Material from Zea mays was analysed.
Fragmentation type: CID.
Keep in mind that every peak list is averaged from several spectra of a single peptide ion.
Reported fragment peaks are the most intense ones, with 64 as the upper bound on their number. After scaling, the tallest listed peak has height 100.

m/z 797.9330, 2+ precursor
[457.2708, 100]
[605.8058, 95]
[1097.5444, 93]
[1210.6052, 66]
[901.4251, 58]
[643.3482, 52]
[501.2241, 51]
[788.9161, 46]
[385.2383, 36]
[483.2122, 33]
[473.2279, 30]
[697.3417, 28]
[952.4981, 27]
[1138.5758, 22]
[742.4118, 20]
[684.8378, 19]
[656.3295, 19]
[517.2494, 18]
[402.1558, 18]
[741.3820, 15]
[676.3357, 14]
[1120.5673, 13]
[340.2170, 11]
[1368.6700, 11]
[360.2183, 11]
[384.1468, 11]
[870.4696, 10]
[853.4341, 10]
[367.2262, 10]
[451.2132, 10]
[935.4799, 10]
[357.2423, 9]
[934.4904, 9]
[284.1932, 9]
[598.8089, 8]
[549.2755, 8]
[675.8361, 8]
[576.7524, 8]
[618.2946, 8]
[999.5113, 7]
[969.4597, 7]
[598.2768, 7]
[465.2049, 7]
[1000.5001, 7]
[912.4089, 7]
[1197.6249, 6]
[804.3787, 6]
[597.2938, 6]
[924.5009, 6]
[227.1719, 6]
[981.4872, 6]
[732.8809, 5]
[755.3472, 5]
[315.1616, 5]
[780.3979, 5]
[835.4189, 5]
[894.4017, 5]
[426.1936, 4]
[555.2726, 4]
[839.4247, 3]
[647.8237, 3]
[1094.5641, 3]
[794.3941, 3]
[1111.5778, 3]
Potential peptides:
* LLGTPNEQVWPGVGK (confident)
Modifications: none; Elemental formula: C73H115N19O21; Backbone bonds with an ion: 10 of 14; Order not shown by the fragments: P5-N6, G12-K15
Labelled peaks:
457.2708: y(5)
605.8058: y(11)^2
1210.6052: y(11)
643.3482: y(6)
788.9161: p-H2O^2
385.2383: b(4)
952.4981: b(9)
1138.5758: b(10)
742.4118: y(7)
684.8378: y(13)^2
656.3295: y(12)^2
741.3820: y(14)^2
1120.5673: b(10)-H2O
1368.6700: y(13)
360.2183: y(4)
870.4696: y(8)
853.4341: b(8)
367.2262: b(4)-H2O
935.4799: b(9)-NH3
357.2423: a(4)
934.4904: b(9)-H2O
284.1932: b(3)
675.8361: y(13)-H2O^2
999.5113: y(9)
1000.5001: y(9)+i
597.2938: y(11)-NH3^2
924.5009: a(9)
227.1719: b(2)
835.4189: b(8)-H2O